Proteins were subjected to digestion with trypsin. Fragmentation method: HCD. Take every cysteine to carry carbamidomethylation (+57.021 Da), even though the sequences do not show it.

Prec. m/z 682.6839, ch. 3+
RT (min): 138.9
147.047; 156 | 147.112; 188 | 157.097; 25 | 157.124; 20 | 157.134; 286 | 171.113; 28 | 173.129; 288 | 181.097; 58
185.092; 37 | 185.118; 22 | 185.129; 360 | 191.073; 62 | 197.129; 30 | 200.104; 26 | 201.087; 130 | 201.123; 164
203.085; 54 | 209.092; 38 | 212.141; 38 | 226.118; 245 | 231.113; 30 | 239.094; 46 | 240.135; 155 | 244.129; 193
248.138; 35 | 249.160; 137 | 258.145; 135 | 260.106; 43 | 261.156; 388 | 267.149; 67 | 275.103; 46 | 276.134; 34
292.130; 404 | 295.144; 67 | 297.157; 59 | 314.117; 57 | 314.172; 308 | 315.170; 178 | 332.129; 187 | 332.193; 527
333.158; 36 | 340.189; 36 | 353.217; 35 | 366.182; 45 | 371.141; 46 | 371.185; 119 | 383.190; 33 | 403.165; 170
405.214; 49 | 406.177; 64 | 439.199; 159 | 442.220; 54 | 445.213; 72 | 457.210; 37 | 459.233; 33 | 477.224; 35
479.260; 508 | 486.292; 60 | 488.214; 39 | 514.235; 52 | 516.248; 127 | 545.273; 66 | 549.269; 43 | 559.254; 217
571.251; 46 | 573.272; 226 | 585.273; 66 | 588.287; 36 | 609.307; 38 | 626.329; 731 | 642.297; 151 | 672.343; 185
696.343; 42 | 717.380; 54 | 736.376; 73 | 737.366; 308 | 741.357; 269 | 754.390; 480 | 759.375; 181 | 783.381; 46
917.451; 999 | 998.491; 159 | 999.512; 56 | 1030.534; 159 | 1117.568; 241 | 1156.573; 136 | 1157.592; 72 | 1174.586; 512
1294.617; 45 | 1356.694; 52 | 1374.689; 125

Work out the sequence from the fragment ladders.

From precursor m/z 682.6839 and charge 3+, the neutral mass comes to 2045.030 Da.

y fragments, read from the C-terminus, starting with one water and one proton (19.018):
y1 147.112: +128.094 = K
y2 261.156: +114.044 = N
y3 332.193: +71.037 = A
y4 479.260: +147.067 = F
y5 626.329: +147.069 = F
y6 754.390: +128.061 = Q
y7 917.451: +163.061 = Y
y8 1030.534: +113.083 = L/I
y9 1117.568: +87.034 = S
y10 1174.586: +57.018 = G
y12 1374.689: +200.103 = perhaps L/I + S, or T + V (order unknown)
MH+ exceeds the last y ion by 671.35, corresponding to residues not identified by this step

b ladder from the N-terminus, baseline proton = 1.007:
b2 185.129: +184.122 = perhaps A + L/I (order unknown)
b3 314.172: +129.043 = E
b4 445.213: +131.041 = M
b5 516.248: +71.035 = A
b6 573.272: +57.024 = G
b7 672.343: +99.071 = V
b8 759.375: +87.032 = S

Joining the ladders at b 759.375 and y 1174.586: 113.08 = L/I

These singly charged ions give only part of the sequence: <gap 184.122>EMAGVSLGSLYQFFANK. L stands for leucine or isoleucine, which have the same mass.

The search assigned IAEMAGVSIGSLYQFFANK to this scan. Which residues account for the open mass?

184.122 Da is IA, whose residues add up to 184.121.
Its calculated mass is 2045.029 Da, and the precursor gives 2045.030.

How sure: 99%
Peak assignments:
147.112,y1
157.097,internal-GV
157.134,a2
171.113,internal-IG
173.129,internal-SI-CO
185.129,b2
201.087,internal-AE
201.123,internal-SI
203.085,internal-MA
240.135,y4^2
244.129,y2-NH3
248.138,internal-QF-CO
258.145,internal-SIG
260.106,internal-MAG
261.156,y2
267.149,internal-FF-CO
276.134,internal-QF
292.130,internal-YQ
295.144,internal-FF
314.117,internal-AEM-H2O
314.172,b3
315.170,y3-NH3
332.129,internal-AEM
332.193,y3
333.158,internal-FAN
366.182,internal-FFA
403.165,internal-AEMA
405.214,internal-LYQ
439.199,internal-YQF
445.213,b4
459.233,y7^2
479.260,y4
516.248,b5
545.273,a6
573.272,b6
609.307,y5-NH3
626.329,y5
672.343,b7
737.366,y6-NH3
741.357,b8-H2O
754.390,y6
759.375,b8
917.451,y7
998.491,b11-H2O
1030.534,y8
1117.568,y9
1156.573,y10-H2O
1174.586,y10
1356.694,y12-H2O
1374.689,y12